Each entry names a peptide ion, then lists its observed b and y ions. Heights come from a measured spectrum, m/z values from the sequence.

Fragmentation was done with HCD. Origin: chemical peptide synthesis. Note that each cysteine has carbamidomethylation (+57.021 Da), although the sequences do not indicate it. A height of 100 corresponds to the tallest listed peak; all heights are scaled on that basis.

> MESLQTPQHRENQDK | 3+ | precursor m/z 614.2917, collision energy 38
147.113 <42>[y1]  261.090 <73>[b2]  262.140 <9>[y2]  348.122 <37>[b3]  576.281 <100>[y9++]  604.796 <12>[b10++]  626.805 <46>[y10++]  690.834 <14>[y11++]  747.376 <8>[y12++]  789.385 <15>[y6]
790.892 <41>[y13++]  855.414 <14>[y14++]  926.444 <31>[y7]  1054.502 <18>[y8]  1151.555 <89>[y9]  1252.603 <31>[y10]

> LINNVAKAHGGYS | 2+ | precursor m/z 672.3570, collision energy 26
106.050 <1>[y1]  227.175 <34>[b2]  269.113 <7>[y2]  341.218 <15>[b3]  383.156 <10>[y4]  445.230 <1>[y9++]  455.261 <19>[b4]  481.283 <11>[b9++]  502.251 <4>[y10++]  509.793 <9>[b10++]
520.215 <18>[y5]  538.304 <22>[b11++]  554.330 <27>[b5]  559.273 <100>[y11++]  591.252 <18>[y6]  615.815 <28>[y12++]  619.836 <52>[b12++]  625.367 <5>[b6]  719.347 <17>[y7]  753.462 <2>[b7]
790.384 <74>[y8]  824.499 <8>[b8]  889.453 <18>[y9]  961.558 <15>[b9]  1003.496 <16>[y10]  1018.579 <1>[b10]  1075.601 <2>[b11]  1117.538 <40>[y11]

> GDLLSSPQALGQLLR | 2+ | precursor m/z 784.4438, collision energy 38
173.056 <4>[b2]  175.119 <18>[y1]  286.140 <47>[b3]  288.203 <6>[y2]  399.224 <2>[b4]  401.287 <6>[y3]  486.256 <2>[b5]  498.303 <8>[y9++]  529.346 <3>[y4]  541.819 <1>[y10++]
573.288 <1>[b6]  586.367 <30>[y5]  699.451 <18>[y6]  770.488 <25>[y7]  898.547 <11>[y8]  995.600 <100>[y9]  1082.632 <35>[y10]  1169.664 <65>[y11]  1282.748 <6>[y12]

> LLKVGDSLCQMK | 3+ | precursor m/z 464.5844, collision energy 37
147.113 <100>[y1]  227.175 <24>[b2]  278.153 <29>[y2]  406.212 <17>[y3]  454.339 <8>[b4]  566.242 <79>[y4]  583.289 <12>[y10++]  679.327 <15>[y5]  713.419 <11>[b7]  766.359 <10>[y6]
938.407 <35>[y8]  1037.475 <33>[y9]

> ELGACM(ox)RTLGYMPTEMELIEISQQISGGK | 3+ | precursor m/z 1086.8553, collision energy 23
147.113 <7>[y1]  204.134 <11>[y2]  261.156 <37>[y3]  348.188 <52>[y4]  461.272 <19>[y5]  589.330 <14>[y6]  634.792 <11>[b11++]  717.389 <40>[y7]  804.421 <100>[y8]  917.505 <58>[y9]
929.404 <13>[b16++]  930.475 <29>[y17++]  993.925 <30>[b17++]  1046.548 <97>[y10]  1105.513 <15>[b10]  1107.009 <20>[b19++]  1159.632 <45>[y11]  1171.530 <21>[b20++]  1268.576 <16>[b11]  1399.617 <39>[b12]

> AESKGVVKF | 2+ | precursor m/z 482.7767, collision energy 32
166.086 <90>[y1]  201.087 <96>[b2]  288.119 <12>[b3]  294.181 <100>[y2]  339.221 <9>[y6++]  382.737 <56>[y7++]  393.250 <24>[y3]  400.237 <8>[b8++]  416.214 <13>[b4]  447.258 <13>[y8++]
473.235 <23>[b5]  492.318 <4>[y4]  549.340 <62>[y5]  572.304 <96>[b6]  671.372 <95>[b7]  677.434 <21>[y6]  764.466 <77>[y7]  799.467 <12>[b8]  893.509 <12>[y8]

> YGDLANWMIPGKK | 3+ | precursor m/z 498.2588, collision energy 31
147.113 <21>[y1]  215.145 <7>[y4++]  221.092 <6>[b2]  275.208 <5>[y2]  332.229 <8>[y3]  336.119 <11>[b3]  429.282 <100>[y4]  522.787 <5>[y9++]  542.366 <27>[y5]  579.329 <6>[y10++]
634.283 <5>[b6]  636.842 <5>[y11++]  665.353 <7>[y12++]  673.407 <21>[y6]  820.362 <9>[b7]  859.486 <10>[y7]  951.403 <2>[b8]  973.529 <4>[y8]  1044.566 <3>[y9]

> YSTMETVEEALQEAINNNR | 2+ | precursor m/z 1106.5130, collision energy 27
175.119 <11>[y1]  289.162 <15>[y2]  352.150 <15>[b3]  403.205 <22>[y3]  483.191 <8>[b4]  517.248 <100>[y4]  612.233 <13>[b5]  630.332 <47>[y5]  701.369 <56>[y6]  713.281 <10>[b6]
812.349 <13>[b7]  830.411 <65>[y7]  958.470 <74>[y8]  1070.435 <11>[b9]  1071.554 <68>[y9]  1141.472 <21>[b10]  1142.591 <54>[y10]  1254.556 <17>[b11]  1271.634 <46>[y11]  1382.614 <14>[b12]
1400.676 <90>[y12]  1499.745 <29>[y13]  1511.657 <8>[b13]  1600.792 <34>[y14]  1695.778 <4>[b15]  1729.835 <15>[y15]

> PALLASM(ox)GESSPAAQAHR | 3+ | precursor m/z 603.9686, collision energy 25
169.097 <55>[b2]  175.119 <12>[y1]  282.181 <63>[b3]  291.659 <6>[y5++]  312.178 <8>[y2]  375.704 <100>[y7++]  383.215 <19>[y3]  395.265 <31>[b4]  419.220 <15>[y8++]  462.736 <20>[y9++]
466.302 <32>[b5]  511.274 <22>[y4]  555.768 <18>[y11++]  582.311 <33>[y5]  629.286 <11>[y12++]  653.348 <14>[y6]  672.802 <68>[y13++]  700.370 <12>[b7]  708.320 <95>[y14++]  750.401 <98>[y7]
757.391 <13>[b8]  764.862 <66>[y15++]  818.393 <8>[b17++]  821.404 <74>[y16++]  837.433 <16>[y8]  856.923 <36>[y17++]  886.434 <17>[b9]  924.465 <30>[y9]  973.466 <8>[b10]  1060.498 <15>[b11]

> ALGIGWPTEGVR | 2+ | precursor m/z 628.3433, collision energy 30
175.119 <4>[y1]  185.128 <15>[b2]  242.150 <34>[b3]  274.187 <1>[y2]  329.680 <5>[y6++]  331.209 <6>[y3]  355.234 <4>[b4]  412.255 <3>[b5]  422.719 <3>[y7++]  460.251 <1>[y4]
507.772 <1>[y9++]  536.283 <1>[y10++]  561.299 <2>[y5]  592.825 <1>[y11++]  598.335 <7>[b6]  658.352 <100>[y6]  695.388 <1>[b7]  844.431 <20>[y7]  901.453 <87>[y8]  1014.537 <5>[y9]
1071.558 <25>[y10]  1184.642 <1>[y11]

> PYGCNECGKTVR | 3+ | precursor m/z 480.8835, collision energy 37
175.119 <56>[y1]  252.169 <1>[y4++]  261.123 <15>[b2]  274.187 <24>[y2]  280.679 <2>[y5++]  318.145 <11>[b3]  360.695 <17>[y6++]  375.235 <86>[y3]  425.216 <7>[y7++]  478.175 <11>[b4]
482.237 <19>[y8++]  503.330 <19>[y4]  560.352 <93>[y5]  562.253 <24>[y9++]  590.763 <50>[y10++]  592.218 <8>[b5]  672.295 <19>[y11++]  720.382 <100>[y6]  721.261 <3>[b6]  849.425 <47>[y7]
963.468 <63>[y8]  1123.498 <9>[y9]  1180.520 <15>[y10]

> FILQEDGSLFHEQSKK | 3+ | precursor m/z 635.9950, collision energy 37
147.113 <41>[y1]  261.160 <100>[b2]  275.208 <17>[y2]  310.174 <5>[y5++]  362.240 <21>[y3]  374.244 <7>[b3]  378.704 <9>[y6++]  452.238 <9>[y7++]  490.298 <20>[y4]  508.780 <6>[y8++]
552.296 <5>[y9++]  580.807 <25>[y10++]  619.341 <41>[y5]  638.320 <21>[y11++]  702.841 <19>[y12++]  756.400 <61>[y6]  766.871 <6>[y13++]  823.413 <16>[y14++]  890.425 <3>[b8]  903.468 <43>[y7]
1016.552 <15>[y8]  1103.584 <8>[y9]  1160.606 <25>[y10]  1275.633 <22>[y11]  1404.675 <23>[y12]